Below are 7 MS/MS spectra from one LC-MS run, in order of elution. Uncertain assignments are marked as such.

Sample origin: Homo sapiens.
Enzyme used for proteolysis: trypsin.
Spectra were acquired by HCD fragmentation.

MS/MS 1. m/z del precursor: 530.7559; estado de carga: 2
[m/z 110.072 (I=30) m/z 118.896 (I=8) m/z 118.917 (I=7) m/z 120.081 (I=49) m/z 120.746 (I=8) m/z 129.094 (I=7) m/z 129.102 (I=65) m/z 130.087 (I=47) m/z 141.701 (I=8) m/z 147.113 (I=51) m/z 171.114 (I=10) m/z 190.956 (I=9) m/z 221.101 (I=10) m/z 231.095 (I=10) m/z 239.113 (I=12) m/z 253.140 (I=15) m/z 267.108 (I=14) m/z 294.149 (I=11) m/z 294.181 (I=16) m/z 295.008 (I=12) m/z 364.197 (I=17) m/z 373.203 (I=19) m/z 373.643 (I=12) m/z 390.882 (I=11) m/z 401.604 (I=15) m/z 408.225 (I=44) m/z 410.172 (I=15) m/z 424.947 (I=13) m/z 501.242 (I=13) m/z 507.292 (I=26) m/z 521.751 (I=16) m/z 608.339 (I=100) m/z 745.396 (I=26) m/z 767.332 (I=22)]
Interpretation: [+42.0106]-GSEHTVNFK
Confidence in the match: secure
Molecular formula: C46H69N13O16
Protein: Carbonic anhydrase-related protein (CA8, P35219)
Identified fragments:
[m/z 110.072 (I=30) [imm(H)] m/z 118.896 (I=8) [unassigned] m/z 118.917 (I=7) [unassigned] m/z 120.081 (I=49) [imm(F)] m/z 120.746 (I=8) [unassigned] m/z 129.094 (I=7) [unassigned] m/z 129.102 (I=65) [y1-H2O] m/z 130.087 (I=47) [y1-NH3] m/z 141.701 (I=8) [unassigned] m/z 147.113 (I=51) [y1] m/z 171.114 (I=10) [unassigned] m/z 190.956 (I=9) [unassigned] m/z 221.101 (I=10) [int. HT-H2O] m/z 231.095 (I=10) [unassigned] m/z 239.113 (I=12) [int. HT] m/z 253.140 (I=15) [unassigned] m/z 267.108 (I=14) [int. EH] m/z 294.149 (I=11) [unassigned] m/z 294.181 (I=16) [y2] m/z 295.008 (I=12) [unassigned] m/z 364.197 (I=17) [y6-H2O^2+] m/z 373.203 (I=19) [y6^2+] m/z 373.643 (I=12) [unassigned] m/z 390.882 (I=11) [unassigned] m/z 401.604 (I=15) [unassigned] m/z 408.225 (I=44) [y3] m/z 410.172 (I=15) [unassigned] m/z 424.947 (I=13) [unassigned] m/z 501.242 (I=13) [unassigned] m/z 507.292 (I=26) [y4] m/z 521.751 (I=16) [p-H2O^2+] m/z 608.339 (I=100) [y5] m/z 745.396 (I=26) [y6] m/z 767.332 (I=22) [b7]]

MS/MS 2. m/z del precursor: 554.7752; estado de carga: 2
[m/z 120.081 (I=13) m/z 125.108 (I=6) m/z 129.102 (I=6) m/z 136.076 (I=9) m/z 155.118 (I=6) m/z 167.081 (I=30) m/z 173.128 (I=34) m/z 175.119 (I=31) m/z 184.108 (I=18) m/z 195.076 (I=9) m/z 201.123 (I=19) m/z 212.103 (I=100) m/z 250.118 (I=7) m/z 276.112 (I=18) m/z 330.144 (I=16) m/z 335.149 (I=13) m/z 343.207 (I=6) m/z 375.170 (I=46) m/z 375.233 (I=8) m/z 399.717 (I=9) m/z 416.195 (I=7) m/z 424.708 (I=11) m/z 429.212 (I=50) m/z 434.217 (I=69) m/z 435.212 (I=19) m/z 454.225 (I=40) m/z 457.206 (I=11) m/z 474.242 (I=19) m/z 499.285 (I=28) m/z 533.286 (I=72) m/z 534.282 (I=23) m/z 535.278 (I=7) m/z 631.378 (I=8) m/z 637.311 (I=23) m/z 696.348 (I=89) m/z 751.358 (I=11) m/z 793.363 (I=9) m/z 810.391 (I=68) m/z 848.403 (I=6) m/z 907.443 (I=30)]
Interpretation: LSPNYVVC[+57.0215]R via the M+1 peak
Confidence in the match: probable
Molecular formula: C48H78N14O14S
Protein: Carbonic anhydrase-related protein (CA8, P35219)
Identified fragments:
[m/z 120.081 (I=13) [unassigned] m/z 125.108 (I=6) [unassigned] m/z 129.102 (I=6) [unassigned] m/z 136.076 (I=9) [imm(Y)] m/z 155.118 (I=6) [unassigned] m/z 167.081 (I=30) [unassigned] m/z 173.128 (I=34) [a2] m/z 175.119 (I=31) [y1] m/z 184.108 (I=18) [int. PN-CO] m/z 195.076 (I=9) [unassigned] m/z 201.123 (I=19) [b2] m/z 212.103 (I=100) [int. PN] m/z 250.118 (I=7) [unassigned] m/z 276.112 (I=18) [unassigned] m/z 330.144 (I=16) [unassigned] m/z 335.149 (I=13) [y2] m/z 343.207 (I=6) [unassigned] m/z 375.170 (I=46) [unassigned] m/z 375.233 (I=8) [unassigned] m/z 399.717 (I=9) [unassigned] m/z 416.195 (I=7) [unassigned] m/z 424.708 (I=11) [unassigned] m/z 429.212 (I=50) [unassigned] m/z 434.217 (I=69) [y3] m/z 435.212 (I=19) [unassigned] m/z 454.225 (I=40) [y7^2+] m/z 457.206 (I=11) [unassigned] m/z 474.242 (I=19) [unassigned] m/z 499.285 (I=28) [unassigned] m/z 533.286 (I=72) [y4] m/z 534.282 (I=23) [unassigned] m/z 535.278 (I=7) [unassigned] m/z 631.378 (I=8) [unassigned] m/z 637.311 (I=23) [unassigned] m/z 696.348 (I=89) [y5] m/z 751.358 (I=11) [unassigned] m/z 793.363 (I=9) [y6-NH3] m/z 810.391 (I=68) [y6] m/z 848.403 (I=6) [unassigned] m/z 907.443 (I=30) [y7]]

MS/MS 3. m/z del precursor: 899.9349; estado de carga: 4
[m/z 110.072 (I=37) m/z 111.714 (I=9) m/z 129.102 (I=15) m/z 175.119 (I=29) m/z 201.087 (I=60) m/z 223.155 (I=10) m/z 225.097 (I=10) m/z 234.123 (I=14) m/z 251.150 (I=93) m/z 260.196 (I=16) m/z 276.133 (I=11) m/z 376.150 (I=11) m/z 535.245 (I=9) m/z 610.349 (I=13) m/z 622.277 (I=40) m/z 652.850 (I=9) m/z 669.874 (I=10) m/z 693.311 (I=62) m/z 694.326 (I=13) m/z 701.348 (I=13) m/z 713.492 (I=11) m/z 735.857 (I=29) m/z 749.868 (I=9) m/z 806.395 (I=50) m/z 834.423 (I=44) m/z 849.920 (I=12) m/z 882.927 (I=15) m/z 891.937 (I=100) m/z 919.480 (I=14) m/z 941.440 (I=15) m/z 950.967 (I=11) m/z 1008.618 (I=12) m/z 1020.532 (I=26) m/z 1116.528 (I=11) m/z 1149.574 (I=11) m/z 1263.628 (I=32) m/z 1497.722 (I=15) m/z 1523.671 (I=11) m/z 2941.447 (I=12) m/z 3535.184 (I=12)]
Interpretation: LHSFESHKDEIFQVQWSPHNETILASSGTDR via the M+1 peak
Confidence in the match: probable
Molecular formula: C158H235N45O52
Protein: Histone-binding protein RBBP4 (RBBP4, Q09028)
Identified fragments:
[m/z 110.072 (I=37) [imm(H)] m/z 111.714 (I=9) [unassigned] m/z 129.102 (I=15) [unassigned] m/z 175.119 (I=29) [y1] m/z 201.087 (I=60) [unassigned] m/z 223.155 (I=10) [a2] m/z 225.097 (I=10) [int. HS] m/z 234.123 (I=14) [b4-H2O^2+] m/z 251.150 (I=93) [b2] m/z 260.196 (I=16) [unassigned] m/z 276.133 (I=11) [int. FQ] m/z 376.150 (I=11) [unassigned] m/z 535.245 (I=9) [y5] m/z 610.349 (I=13) [unassigned] m/z 622.277 (I=40) [y6] m/z 652.850 (I=9) [unassigned] m/z 669.874 (I=10) [unassigned] m/z 693.311 (I=62) [y7] m/z 694.326 (I=13) [unassigned] m/z 701.348 (I=13) [unassigned] m/z 713.492 (I=11) [unassigned] m/z 735.857 (I=29) [b12^2+] m/z 749.868 (I=9) [unassigned] m/z 806.395 (I=50) [y8] m/z 834.423 (I=44) [unassigned] m/z 849.920 (I=12) [unassigned] m/z 882.927 (I=15) [unassigned] m/z 891.937 (I=100) [unassigned] m/z 919.480 (I=14) [y9] m/z 941.440 (I=15) [y17-NH3^2+] m/z 950.967 (I=11) [unassigned] m/z 1008.618 (I=12) [unassigned] m/z 1020.532 (I=26) [y10] m/z 1116.528 (I=11) [unassigned] m/z 1149.574 (I=11) [y11] m/z 1263.628 (I=32) [y12] m/z 1497.722 (I=15) [y14] m/z 1523.671 (I=11) [unassigned] m/z 2941.447 (I=12) [unassigned] m/z 3535.184 (I=12) [unassigned]]

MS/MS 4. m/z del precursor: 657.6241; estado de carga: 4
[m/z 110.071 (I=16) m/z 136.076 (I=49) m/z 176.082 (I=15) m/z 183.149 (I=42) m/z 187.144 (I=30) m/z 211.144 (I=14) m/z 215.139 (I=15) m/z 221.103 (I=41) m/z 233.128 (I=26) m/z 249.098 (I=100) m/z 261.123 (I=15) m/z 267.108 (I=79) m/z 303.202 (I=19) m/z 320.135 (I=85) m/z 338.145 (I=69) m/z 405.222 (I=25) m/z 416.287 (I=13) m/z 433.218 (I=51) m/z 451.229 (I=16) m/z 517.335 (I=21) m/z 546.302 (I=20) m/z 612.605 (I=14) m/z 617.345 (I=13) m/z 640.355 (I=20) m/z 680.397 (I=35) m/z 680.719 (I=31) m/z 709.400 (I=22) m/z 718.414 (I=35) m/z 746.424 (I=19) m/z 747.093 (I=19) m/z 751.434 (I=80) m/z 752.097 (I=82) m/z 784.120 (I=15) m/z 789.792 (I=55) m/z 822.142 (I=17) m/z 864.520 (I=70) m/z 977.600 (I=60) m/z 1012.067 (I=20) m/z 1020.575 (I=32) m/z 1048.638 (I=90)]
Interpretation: YPLTISQLQIEEFRRLRTHVK
Confidence in the match: probable
Molecular formula: C119H195N35O32
Protein: Carbonic anhydrase-related protein (CA8, P35219)
Identified fragments:
[m/z 110.071 (I=16) [imm(H)] m/z 136.076 (I=49) [imm(Y)] m/z 176.082 (I=15) [unassigned] m/z 183.149 (I=42) [unassigned] m/z 187.144 (I=30) [unassigned] m/z 211.144 (I=14) [unassigned] m/z 215.139 (I=15) [unassigned] m/z 221.103 (I=41) [unassigned] m/z 233.128 (I=26) [a2] m/z 249.098 (I=100) [unassigned] m/z 261.123 (I=15) [b2] m/z 267.108 (I=79) [unassigned] m/z 303.202 (I=19) [unassigned] m/z 320.135 (I=85) [unassigned] m/z 338.145 (I=69) [unassigned] m/z 405.222 (I=25) [unassigned] m/z 416.287 (I=13) [unassigned] m/z 433.218 (I=51) [int. EFR] m/z 451.229 (I=16) [unassigned] m/z 517.335 (I=21) [unassigned] m/z 546.302 (I=20) [unassigned] m/z 612.605 (I=14) [unassigned] m/z 617.345 (I=13) [unassigned] m/z 640.355 (I=20) [unassigned] m/z 680.397 (I=35) [unassigned] m/z 680.719 (I=31) [y16^3+] m/z 709.400 (I=22) [unassigned] m/z 718.414 (I=35) [y17^3+] m/z 746.424 (I=19) [unassigned] m/z 747.093 (I=19) [unassigned] m/z 751.434 (I=80) [unassigned] m/z 752.097 (I=82) [y18^3+] m/z 784.120 (I=15) [unassigned] m/z 789.792 (I=55) [y19^3+] m/z 822.142 (I=17) [y20^3+] m/z 864.520 (I=70) [unassigned] m/z 977.600 (I=60) [unassigned] m/z 1012.067 (I=20) [y16-NH3^2+] m/z 1020.575 (I=32) [y16^2+] m/z 1048.638 (I=90) [y8-NH3]]

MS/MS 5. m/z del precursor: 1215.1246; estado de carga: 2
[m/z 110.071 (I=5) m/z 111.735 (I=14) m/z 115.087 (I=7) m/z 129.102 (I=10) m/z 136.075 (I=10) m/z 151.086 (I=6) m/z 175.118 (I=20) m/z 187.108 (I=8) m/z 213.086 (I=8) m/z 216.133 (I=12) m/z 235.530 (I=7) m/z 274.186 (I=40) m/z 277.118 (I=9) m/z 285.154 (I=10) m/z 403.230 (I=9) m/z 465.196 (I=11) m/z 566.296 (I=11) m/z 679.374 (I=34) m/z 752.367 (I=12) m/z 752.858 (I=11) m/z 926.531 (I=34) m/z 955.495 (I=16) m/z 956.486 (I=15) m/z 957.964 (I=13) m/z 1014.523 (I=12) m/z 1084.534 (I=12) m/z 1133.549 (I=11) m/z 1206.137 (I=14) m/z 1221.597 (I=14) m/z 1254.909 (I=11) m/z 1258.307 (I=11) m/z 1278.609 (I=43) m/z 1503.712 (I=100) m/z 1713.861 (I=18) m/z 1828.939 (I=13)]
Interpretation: SKSVLSGGPLPQGHEFELYEVR
Confidence in the match: secure
Molecular formula: C109H169N29O34
Protein: Carbonic anhydrase-related protein (CA8, P35219)
Identified fragments:
[m/z 110.071 (I=5) [imm(H)] m/z 111.735 (I=14) [unassigned] m/z 115.087 (I=7) [unassigned] m/z 129.102 (I=10) [unassigned] m/z 136.075 (I=10) [imm(Y)] m/z 151.086 (I=6) [unassigned] m/z 175.118 (I=20) [y1] m/z 187.108 (I=8) [int. SV] m/z 213.086 (I=8) [unassigned] m/z 216.133 (I=12) [b2] m/z 235.530 (I=7) [unassigned] m/z 274.186 (I=40) [y2] m/z 277.118 (I=9) [int. EF] m/z 285.154 (I=10) [b3-H2O] m/z 403.230 (I=9) [y3] m/z 465.196 (I=11) [unassigned] m/z 566.296 (I=11) [y4] m/z 679.374 (I=34) [y5] m/z 752.367 (I=12) [y12^2+] m/z 752.858 (I=11) [unassigned] m/z 926.531 (I=34) [b10] m/z 955.495 (I=16) [y7] m/z 956.486 (I=15) [unassigned] m/z 957.964 (I=13) [y17^2+] m/z 1014.523 (I=12) [y18^2+] m/z 1084.534 (I=12) [y8] m/z 1133.549 (I=11) [unassigned] m/z 1206.137 (I=14) [p-H2O^2+] m/z 1221.597 (I=14) [y9] m/z 1254.909 (I=11) [unassigned] m/z 1258.307 (I=11) [unassigned] m/z 1278.609 (I=43) [y10] m/z 1503.712 (I=100) [y12] m/z 1713.861 (I=18) [y14] m/z 1828.939 (I=13) [unassigned]]

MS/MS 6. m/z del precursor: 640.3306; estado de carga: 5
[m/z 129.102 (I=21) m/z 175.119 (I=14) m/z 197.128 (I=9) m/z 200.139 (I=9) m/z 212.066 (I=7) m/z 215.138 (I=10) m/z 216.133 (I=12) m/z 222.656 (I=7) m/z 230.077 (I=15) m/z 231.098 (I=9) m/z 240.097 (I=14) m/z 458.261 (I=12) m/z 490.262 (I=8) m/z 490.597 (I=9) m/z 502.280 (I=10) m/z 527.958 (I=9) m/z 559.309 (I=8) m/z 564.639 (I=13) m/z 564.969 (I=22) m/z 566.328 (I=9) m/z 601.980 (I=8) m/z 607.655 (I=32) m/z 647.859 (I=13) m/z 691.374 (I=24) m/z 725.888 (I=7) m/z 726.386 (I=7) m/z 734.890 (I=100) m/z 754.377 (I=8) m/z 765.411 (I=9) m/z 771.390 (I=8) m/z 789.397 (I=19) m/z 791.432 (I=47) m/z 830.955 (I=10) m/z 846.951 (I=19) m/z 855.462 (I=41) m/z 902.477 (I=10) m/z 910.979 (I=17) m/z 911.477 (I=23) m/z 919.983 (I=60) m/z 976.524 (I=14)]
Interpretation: SKELTTEIDNNIEQISSYKSEITELRR via the M+1 peak
Confidence in the match: favoured
Runners-up: SKELTTEIDN[+0.9840]NIEQISSYKSEITELRR (outside chance); SKELTTEIDNN[+0.9840]IEQISSYKSEITELRR (outside chance)
Protein: Keratin, type I cytoskeletal 10 (KRT10, P13645)
Identified fragments for the leading candidate:
[m/z 129.102 (I=21) [unassigned] m/z 175.119 (I=14) [y1] m/z 197.128 (I=9) [int. LT-H2O] m/z 200.139 (I=9) [unassigned] m/z 212.066 (I=7) [unassigned] m/z 215.138 (I=10) [int. LT] m/z 216.133 (I=12) [b2] m/z 222.656 (I=7) [y3^2+] m/z 230.077 (I=15) [int. DN] m/z 231.098 (I=9) [int. TE] m/z 240.097 (I=14) [unassigned] m/z 458.261 (I=12) [b4] m/z 490.262 (I=8) [y12^3+] m/z 490.597 (I=9) [y12^3+ 13C] m/z 502.280 (I=10) [y8^2+] m/z 527.958 (I=9) [y13^3+] m/z 559.309 (I=8) [b5] m/z 564.639 (I=13) [unassigned] m/z 564.969 (I=22) [unassigned] m/z 566.328 (I=9) [y9^2+] m/z 601.980 (I=8) [unassigned] m/z 607.655 (I=32) [unassigned] m/z 647.859 (I=13) [y10^2+] m/z 691.374 (I=24) [y11^2+] m/z 725.888 (I=7) [y12-H2O^2+] m/z 726.386 (I=7) [y12-H2O^2+ 13C] m/z 734.890 (I=100) [y12^2+] m/z 754.377 (I=8) [unassigned] m/z 765.411 (I=9) [unassigned] m/z 771.390 (I=8) [b7-H2O] m/z 789.397 (I=19) [b7] m/z 791.432 (I=47) [y13^2+] m/z 830.955 (I=10) [unassigned] m/z 846.951 (I=19) [y14-NH3^2+] m/z 855.462 (I=41) [y14^2+] m/z 902.477 (I=10) [b8] m/z 910.979 (I=17) [y15-H2O^2+] m/z 911.477 (I=23) [y15-NH3^2+] m/z 919.983 (I=60) [y15^2+] m/z 976.524 (I=14) [y16^2+]]

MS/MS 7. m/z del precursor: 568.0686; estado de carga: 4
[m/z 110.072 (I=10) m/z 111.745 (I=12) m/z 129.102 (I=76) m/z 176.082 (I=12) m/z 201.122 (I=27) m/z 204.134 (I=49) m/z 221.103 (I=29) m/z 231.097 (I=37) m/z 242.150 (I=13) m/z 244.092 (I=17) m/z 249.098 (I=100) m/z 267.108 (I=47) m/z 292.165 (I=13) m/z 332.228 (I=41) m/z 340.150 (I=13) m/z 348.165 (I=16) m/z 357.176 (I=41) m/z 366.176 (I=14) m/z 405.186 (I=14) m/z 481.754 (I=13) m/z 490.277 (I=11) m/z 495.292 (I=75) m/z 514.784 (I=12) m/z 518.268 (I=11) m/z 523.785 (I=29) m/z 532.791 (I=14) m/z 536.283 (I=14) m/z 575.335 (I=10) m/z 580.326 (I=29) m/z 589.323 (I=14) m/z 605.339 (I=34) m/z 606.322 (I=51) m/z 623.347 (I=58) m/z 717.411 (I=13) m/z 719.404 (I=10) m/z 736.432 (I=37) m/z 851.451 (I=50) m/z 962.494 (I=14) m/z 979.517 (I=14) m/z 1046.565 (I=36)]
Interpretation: EHVGLKAVTEILQDIQYKGK
Confidence in the match: secure
Molecular formula: C102H169N27O31
Protein: Carbonic anhydrase-related protein (CA8, P35219)
Identified fragments:
[m/z 110.072 (I=10) [imm(H)] m/z 111.745 (I=12) [unassigned] m/z 129.102 (I=76) [y1-H2O] m/z 176.082 (I=12) [unassigned] m/z 201.122 (I=27) [int. VT] m/z 204.134 (I=49) [y2] m/z 221.103 (I=29) [unassigned] m/z 231.097 (I=37) [int. TE] m/z 242.150 (I=13) [int. LQ] m/z 244.092 (I=17) [int. QD] m/z 249.098 (I=100) [b2-H2O] m/z 267.108 (I=47) [b2] m/z 292.165 (I=13) [int. YK] m/z 332.228 (I=41) [y3] m/z 340.150 (I=13) [unassigned] m/z 348.165 (I=16) [b3-H2O] m/z 357.176 (I=41) [int. LQD] m/z 366.176 (I=14) [b3] m/z 405.186 (I=14) [b4-H2O] m/z 481.754 (I=13) [y8-NH3^2+] m/z 490.277 (I=11) [unassigned] m/z 495.292 (I=75) [y4] m/z 514.784 (I=12) [unassigned] m/z 518.268 (I=11) [b5-H2O] m/z 523.785 (I=29) [b10-H2O^2+] m/z 532.791 (I=14) [b10^2+] m/z 536.283 (I=14) [b5] m/z 575.335 (I=10) [unassigned] m/z 580.326 (I=29) [b11-H2O^2+] m/z 589.323 (I=14) [b11^2+] m/z 605.339 (I=34) [unassigned] m/z 606.322 (I=51) [y5-NH3] m/z 623.347 (I=58) [y5] m/z 717.411 (I=13) [b7-H2O] m/z 719.404 (I=10) [y6-NH3] m/z 736.432 (I=37) [y6] m/z 851.451 (I=50) [y7] m/z 962.494 (I=14) [y8-NH3] m/z 979.517 (I=14) [y8] m/z 1046.565 (I=36) [b10-H2O]]